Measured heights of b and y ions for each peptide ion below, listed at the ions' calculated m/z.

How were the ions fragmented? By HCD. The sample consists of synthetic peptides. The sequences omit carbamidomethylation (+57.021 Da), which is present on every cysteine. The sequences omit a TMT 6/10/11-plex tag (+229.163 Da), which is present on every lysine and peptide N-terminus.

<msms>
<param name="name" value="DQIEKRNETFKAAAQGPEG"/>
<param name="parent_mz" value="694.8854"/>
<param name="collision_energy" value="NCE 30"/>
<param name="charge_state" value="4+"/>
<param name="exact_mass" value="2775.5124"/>
<ions>
  <pt mz="205.082" intensity="5" ann="y2"/>
  <pt mz="302.135" intensity="59" ann="y3"/>
  <pt mz="345.197" intensity="22" ann="b1"/>
  <pt mz="359.156" intensity="32" ann="y4"/>
  <pt mz="410.252" intensity="5" ann="b6 3+"/>
  <pt mz="448.266" intensity="3" ann="b7 3+"/>
  <pt mz="473.256" intensity="5" ann="b2"/>
  <pt mz="487.215" intensity="3" ann="y5"/>
  <pt mz="491.280" intensity="10" ann="b8 3+"/>
  <pt mz="536.824" intensity="2" ann="b5 2+"/>
  <pt mz="558.252" intensity="3" ann="y6"/>
  <pt mz="586.340" intensity="5" ann="b3"/>
  <pt mz="614.874" intensity="2" ann="b6 2+"/>
  <pt mz="688.053" intensity="24" ann="y15 3+"/>
  <pt mz="693.072" intensity="12" ann="b11 3+"/>
  <pt mz="715.382" intensity="17" ann="b4"/>
  <pt mz="716.751" intensity="15" ann="b12 3+"/>
  <pt mz="736.417" intensity="3" ann="b8 2+"/>
  <pt mz="740.430" intensity="36" ann="b13 3+"/>
  <pt mz="764.109" intensity="44" ann="b14 3+"/>
  <pt mz="806.795" intensity="98" ann="b15 3+"/>
  <pt mz="811.448" intensity="19" ann="y18 3+"/>
  <pt mz="825.802" intensity="100" ann="b16 3+"/>
  <pt mz="1145.660" intensity="3" ann="b14 2+"/>
</ions>
</msms>

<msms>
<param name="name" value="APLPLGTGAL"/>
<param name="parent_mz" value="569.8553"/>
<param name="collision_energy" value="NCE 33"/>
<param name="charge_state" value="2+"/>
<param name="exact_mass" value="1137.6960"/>
<ions>
  <pt mz="132.102" intensity="13" ann="y1"/>
  <pt mz="203.139" intensity="11" ann="y2"/>
  <pt mz="301.207" intensity="13" ann="b1"/>
  <pt mz="398.260" intensity="4" ann="b2"/>
  <pt mz="511.344" intensity="100" ann="b3"/>
  <pt mz="628.366" intensity="4" ann="y7"/>
  <pt mz="721.481" intensity="36" ann="b5"/>
  <pt mz="778.502" intensity="21" ann="b6"/>
  <pt mz="879.550" intensity="11" ann="b7"/>
  <pt mz="936.572" intensity="12" ann="b8"/>
</ions>
</msms>

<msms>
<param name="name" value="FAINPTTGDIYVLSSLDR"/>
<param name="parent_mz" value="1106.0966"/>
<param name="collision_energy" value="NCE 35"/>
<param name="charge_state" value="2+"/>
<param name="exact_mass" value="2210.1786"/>
<ions>
  <pt mz="175.119" intensity="45" ann="y1"/>
  <pt mz="290.146" intensity="2" ann="y2"/>
  <pt mz="377.239" intensity="59" ann="b1"/>
  <pt mz="403.230" intensity="2" ann="y3"/>
  <pt mz="448.276" intensity="100" ann="b2"/>
  <pt mz="490.262" intensity="4" ann="y4"/>
  <pt mz="561.360" intensity="60" ann="b3"/>
  <pt mz="577.294" intensity="10" ann="y5"/>
  <pt mz="675.403" intensity="72" ann="b4"/>
  <pt mz="690.378" intensity="9" ann="y6"/>
  <pt mz="720.372" intensity="1" ann="y13 2+"/>
  <pt mz="768.899" intensity="1" ann="y14 2+"/>
  <pt mz="772.456" intensity="3" ann="b5"/>
  <pt mz="789.446" intensity="6" ann="y7"/>
  <pt mz="873.503" intensity="7" ann="b6"/>
  <pt mz="952.510" intensity="8" ann="y8"/>
  <pt mz="974.551" intensity="4" ann="b7"/>
  <pt mz="1031.572" intensity="3" ann="b8"/>
  <pt mz="1065.594" intensity="43" ann="y9"/>
  <pt mz="1146.599" intensity="22" ann="b9"/>
  <pt mz="1180.621" intensity="4" ann="y10"/>
  <pt mz="1237.642" intensity="10" ann="y11"/>
  <pt mz="1259.683" intensity="7" ann="b10"/>
  <pt mz="1338.690" intensity="9" ann="y12"/>
  <pt mz="1422.747" intensity="7" ann="b11"/>
  <pt mz="1439.738" intensity="7" ann="y13"/>
  <pt mz="1521.815" intensity="4" ann="b12"/>
  <pt mz="1536.790" intensity="56" ann="y14"/>
  <pt mz="1650.833" intensity="26" ann="y15"/>
  <pt mz="1763.917" intensity="11" ann="y16"/>
  <pt mz="1834.954" intensity="11" ann="y17"/>
</ions>
</msms>

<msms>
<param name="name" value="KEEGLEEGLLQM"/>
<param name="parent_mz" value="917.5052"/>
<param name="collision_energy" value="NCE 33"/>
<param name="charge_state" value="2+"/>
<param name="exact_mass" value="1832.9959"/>
<ions>
  <pt mz="150.058" intensity="2" ann="y1"/>
  <pt mz="278.117" intensity="11" ann="y2"/>
  <pt mz="391.201" intensity="4" ann="y3"/>
  <pt mz="572.834" intensity="18" ann="b6 2+"/>
  <pt mz="587.428" intensity="4" ann="b1"/>
  <pt mz="637.356" intensity="24" ann="b7 2+"/>
  <pt mz="665.866" intensity="100" ann="b8 2+"/>
  <pt mz="716.471" intensity="3" ann="b2"/>
  <pt mz="722.408" intensity="91" ann="b9 2+"/>
  <pt mz="778.950" intensity="36" ann="b10 2+"/>
  <pt mz="842.980" intensity="19" ann="b11 2+"/>
  <pt mz="845.513" intensity="3" ann="b3"/>
  <pt mz="902.535" intensity="2" ann="b4"/>
  <pt mz="1015.619" intensity="3" ann="b5"/>
  <pt mz="1144.661" intensity="5" ann="b6"/>
  <pt mz="1273.704" intensity="4" ann="b7"/>
  <pt mz="1330.725" intensity="6" ann="b8"/>
  <pt mz="1443.810" intensity="7" ann="b9"/>
  <pt mz="1556.894" intensity="3" ann="b10"/>
</ions>
</msms>

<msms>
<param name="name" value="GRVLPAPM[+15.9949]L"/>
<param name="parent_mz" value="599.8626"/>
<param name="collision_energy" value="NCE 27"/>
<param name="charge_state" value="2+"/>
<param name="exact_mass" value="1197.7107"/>
<ions>
  <pt mz="376.190" intensity="100" ann="y3"/>
  <pt mz="412.271" intensity="22" ann="b6 2+"/>
  <pt mz="460.798" intensity="22" ann="b7 2+"/>
  <pt mz="534.315" intensity="78" ann="b8 2+"/>
  <pt mz="544.280" intensity="22" ann="y5"/>
  <pt mz="655.445" intensity="22" ann="b4"/>
  <pt mz="823.535" intensity="44" ann="b6"/>
</ions>
</msms>

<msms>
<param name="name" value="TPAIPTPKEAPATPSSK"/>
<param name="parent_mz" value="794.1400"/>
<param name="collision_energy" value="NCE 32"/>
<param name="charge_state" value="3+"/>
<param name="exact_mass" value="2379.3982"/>
<ions>
  <pt mz="324.200" intensity="2" ann="y4 2+"/>
  <pt mz="331.218" intensity="100" ann="b1"/>
  <pt mz="376.276" intensity="29" ann="y1"/>
  <pt mz="428.271" intensity="1" ann="b2"/>
  <pt mz="463.308" intensity="18" ann="y2"/>
  <pt mz="499.308" intensity="68" ann="b3"/>
  <pt mz="550.340" intensity="8" ann="y3"/>
  <pt mz="612.392" intensity="60" ann="b4"/>
  <pt mz="632.905" intensity="8" ann="b8 2+"/>
  <pt mz="647.393" intensity="98" ann="y4"/>
  <pt mz="697.426" intensity="22" ann="b9 2+"/>
  <pt mz="709.445" intensity="2" ann="b5"/>
  <pt mz="732.945" intensity="16" ann="b10 2+"/>
  <pt mz="737.438" intensity="2" ann="y10 2+"/>
  <pt mz="748.440" intensity="20" ann="y5"/>
  <pt mz="781.471" intensity="4" ann="b11 2+"/>
  <pt mz="785.964" intensity="59" ann="y11 2+"/>
  <pt mz="810.492" intensity="13" ann="b6"/>
  <pt mz="816.990" intensity="4" ann="b12 2+"/>
  <pt mz="819.477" intensity="9" ann="y6"/>
  <pt mz="836.488" intensity="6" ann="y12 2+"/>
  <pt mz="867.514" intensity="6" ann="b13 2+"/>
  <pt mz="885.014" intensity="49" ann="y13 2+"/>
  <pt mz="907.545" intensity="2" ann="b7"/>
  <pt mz="916.530" intensity="72" ann="y7"/>
  <pt mz="941.556" intensity="5" ann="y14 2+"/>
  <pt mz="977.075" intensity="2" ann="y15 2+"/>
  <pt mz="987.567" intensity="21" ann="y8"/>
  <pt mz="1025.601" intensity="17" ann="y16 2+"/>
  <pt mz="1116.610" intensity="10" ann="y9"/>
  <pt mz="1393.846" intensity="2" ann="b9"/>
  <pt mz="1464.883" intensity="2" ann="b10"/>
  <pt mz="1473.868" intensity="2" ann="y10"/>
  <pt mz="1570.921" intensity="8" ann="y11"/>
  <pt mz="1671.968" intensity="1" ann="y12"/>
  <pt mz="1769.021" intensity="5" ann="y13"/>
</ions>
</msms>

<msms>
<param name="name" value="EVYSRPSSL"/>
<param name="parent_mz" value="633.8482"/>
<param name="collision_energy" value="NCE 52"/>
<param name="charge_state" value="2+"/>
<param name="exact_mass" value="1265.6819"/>
<ions>
  <pt mz="132.102" intensity="8" ann="y1"/>
  <pt mz="219.134" intensity="11" ann="y2"/>
  <pt mz="306.166" intensity="5" ann="y3"/>
  <pt mz="359.213" intensity="100" ann="b1"/>
  <pt mz="403.219" intensity="12" ann="y4"/>
  <pt mz="458.281" intensity="69" ann="b2"/>
  <pt mz="481.269" intensity="2" ann="b6 2+"/>
  <pt mz="559.320" intensity="3" ann="y5"/>
  <pt mz="621.345" intensity="30" ann="b3"/>
  <pt mz="646.352" intensity="3" ann="y6"/>
  <pt mz="708.377" intensity="11" ann="b4"/>
  <pt mz="809.415" intensity="3" ann="y7"/>
  <pt mz="908.484" intensity="3" ann="y8"/>
</ions>
</msms>

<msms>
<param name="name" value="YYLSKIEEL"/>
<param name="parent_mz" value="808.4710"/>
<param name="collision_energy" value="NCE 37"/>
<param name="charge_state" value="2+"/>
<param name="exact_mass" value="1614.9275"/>
<ions>
  <pt mz="132.102" intensity="2" ann="y1"/>
  <pt mz="393.234" intensity="100" ann="b1"/>
  <pt mz="556.297" intensity="79" ann="b2"/>
  <pt mz="557.339" intensity="76" ann="b5 2+"/>
  <pt mz="613.881" intensity="43" ann="b6 2+"/>
  <pt mz="669.381" intensity="49" ann="b3"/>
  <pt mz="678.402" intensity="89" ann="b7 2+"/>
  <pt mz="742.924" intensity="63" ann="b8 2+"/>
  <pt mz="756.413" intensity="25" ann="b4"/>
  <pt mz="860.529" intensity="17" ann="y5"/>
  <pt mz="947.561" intensity="39" ann="y6"/>
  <pt mz="1060.645" intensity="22" ann="y7"/>
  <pt mz="1113.671" intensity="2" ann="b5"/>
  <pt mz="1223.708" intensity="34" ann="y8"/>
</ions>
</msms>

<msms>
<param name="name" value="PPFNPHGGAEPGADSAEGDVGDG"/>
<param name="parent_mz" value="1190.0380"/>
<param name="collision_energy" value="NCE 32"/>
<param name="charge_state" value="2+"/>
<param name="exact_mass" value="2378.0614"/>
<ions>
  <pt mz="347.156" intensity="2" ann="y4"/>
  <pt mz="462.183" intensity="2" ann="y5"/>
  <pt mz="519.205" intensity="3" ann="y6"/>
  <pt mz="571.344" intensity="9" ann="b3"/>
  <pt mz="648.247" intensity="4" ann="y7"/>
  <pt mz="665.841" intensity="7" ann="b11 2+"/>
  <pt mz="685.387" intensity="57" ann="b4"/>
  <pt mz="694.351" intensity="9" ann="b12 2+"/>
  <pt mz="729.870" intensity="16" ann="b13 2+"/>
  <pt mz="782.440" intensity="4" ann="b5"/>
  <pt mz="787.383" intensity="37" ann="b14 2+"/>
  <pt mz="830.899" intensity="21" ann="b15 2+"/>
  <pt mz="866.418" intensity="21" ann="b16 2+"/>
  <pt mz="919.499" intensity="44" ann="b6"/>
  <pt mz="930.939" intensity="35" ann="b17 2+"/>
  <pt mz="959.450" intensity="10" ann="b18 2+"/>
  <pt mz="976.520" intensity="13" ann="b7"/>
  <pt mz="1016.964" intensity="92" ann="b19 2+"/>
  <pt mz="1033.542" intensity="11" ann="b8"/>
  <pt mz="1066.498" intensity="20" ann="b20 2+"/>
  <pt mz="1095.009" intensity="5" ann="b21 2+"/>
  <pt mz="1104.579" intensity="23" ann="b9"/>
  <pt mz="1146.455" intensity="33" ann="y13"/>
  <pt mz="1152.522" intensity="14" ann="b22 2+"/>
  <pt mz="1233.621" intensity="100" ann="b10"/>
  <pt mz="1387.696" intensity="3" ann="b12"/>
  <pt mz="1458.733" intensity="5" ann="b13"/>
  <pt mz="1573.760" intensity="7" ann="b14"/>
</ions>
</msms>

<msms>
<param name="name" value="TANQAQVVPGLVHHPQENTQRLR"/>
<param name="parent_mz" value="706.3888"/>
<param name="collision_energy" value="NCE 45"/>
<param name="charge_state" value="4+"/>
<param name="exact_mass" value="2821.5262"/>
<ions>
  <pt mz="175.119" intensity="22" ann="y1"/>
  <pt mz="288.203" intensity="6" ann="y2"/>
  <pt mz="331.218" intensity="24" ann="b1"/>
  <pt mz="394.230" intensity="1" ann="y6 2+"/>
  <pt mz="402.255" intensity="47" ann="b2"/>
  <pt mz="444.304" intensity="2" ann="y3"/>
  <pt mz="516.298" intensity="79" ann="b3"/>
  <pt mz="522.781" intensity="2" ann="y8 2+"/>
  <pt mz="562.305" intensity="1" ann="y14 3+"/>
  <pt mz="571.307" intensity="20" ann="y9 2+"/>
  <pt mz="639.837" intensity="14" ann="y10 2+"/>
  <pt mz="644.357" intensity="100" ann="b4"/>
  <pt mz="673.410" intensity="1" ann="y5"/>
  <pt mz="708.366" intensity="9" ann="y11 2+"/>
  <pt mz="715.394" intensity="75" ann="b5"/>
  <pt mz="757.900" intensity="4" ann="y12 2+"/>
  <pt mz="787.453" intensity="5" ann="y6"/>
  <pt mz="814.442" intensity="3" ann="y13 2+"/>
  <pt mz="842.953" intensity="4" ann="y14 2+"/>
  <pt mz="843.452" intensity="81" ann="b6"/>
  <pt mz="883.479" intensity="6" ann="b22 3+"/>
  <pt mz="891.480" intensity="24" ann="y15 2+"/>
  <pt mz="916.496" intensity="3" ann="y7"/>
  <pt mz="941.014" intensity="2" ann="y16 2+"/>
  <pt mz="942.521" intensity="15" ann="b7"/>
  <pt mz="1041.589" intensity="2" ann="b8"/>
  <pt mz="1044.554" intensity="3" ann="y8"/>
  <pt mz="1141.607" intensity="30" ann="y9"/>
  <pt mz="1278.666" intensity="6" ann="y10"/>
  <pt mz="1415.725" intensity="2" ann="y11"/>
</ions>
</msms>